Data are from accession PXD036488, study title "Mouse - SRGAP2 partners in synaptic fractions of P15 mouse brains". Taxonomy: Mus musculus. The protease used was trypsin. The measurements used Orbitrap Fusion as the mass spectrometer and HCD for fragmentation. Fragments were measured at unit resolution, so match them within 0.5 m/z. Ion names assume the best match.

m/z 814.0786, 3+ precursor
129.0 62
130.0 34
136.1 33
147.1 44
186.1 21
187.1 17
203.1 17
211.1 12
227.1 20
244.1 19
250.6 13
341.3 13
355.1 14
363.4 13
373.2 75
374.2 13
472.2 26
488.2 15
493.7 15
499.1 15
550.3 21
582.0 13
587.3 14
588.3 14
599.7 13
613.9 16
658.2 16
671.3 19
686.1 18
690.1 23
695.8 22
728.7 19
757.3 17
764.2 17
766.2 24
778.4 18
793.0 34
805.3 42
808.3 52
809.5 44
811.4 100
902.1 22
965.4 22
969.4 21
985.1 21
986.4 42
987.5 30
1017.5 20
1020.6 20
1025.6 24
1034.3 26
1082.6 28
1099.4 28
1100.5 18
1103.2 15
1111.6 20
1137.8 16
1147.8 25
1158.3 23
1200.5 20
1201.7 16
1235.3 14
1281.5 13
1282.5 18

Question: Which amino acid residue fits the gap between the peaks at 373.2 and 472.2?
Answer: Measured gap 99.0 versus residue mass 99.1: a match to valine (V).

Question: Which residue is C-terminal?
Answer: Lysine, symbol K.

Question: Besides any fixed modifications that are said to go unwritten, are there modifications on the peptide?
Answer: Nope.

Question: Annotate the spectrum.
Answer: 129.0 y1-H2O; 147.1 y1; 244.1 b2; 355.1 y3-H2O; 373.2 y3; 374.2 y3 M+1; 472.2 y4; 493.7 b8(2+); 550.3 b9(2+); 671.3 y12(2+); 808.3 prec-H2O(3+); 811.4 y7; 985.1 b17(2+); 986.4 b8; 987.5 b8 M+1; 1025.6 b18-H2O(2+); 1099.4 b9 or y19(2+); 1111.6 y10; 1147.8 b20(2+) or y20-H2O(2+); 1200.5 b10; 1201.7 b10 M+1

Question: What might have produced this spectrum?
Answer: QDNRETIELTEDGKPLEVPEK
P(correct): 99%
Competing matches: none close

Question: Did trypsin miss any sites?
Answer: 1, after R4.

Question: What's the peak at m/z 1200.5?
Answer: m/z 1200.5 is labelled b10, which refers to the first 10 residues (QDNRETIELT), charge 1+.

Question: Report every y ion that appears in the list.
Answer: y1, y3, y4, y7, y10 and y12.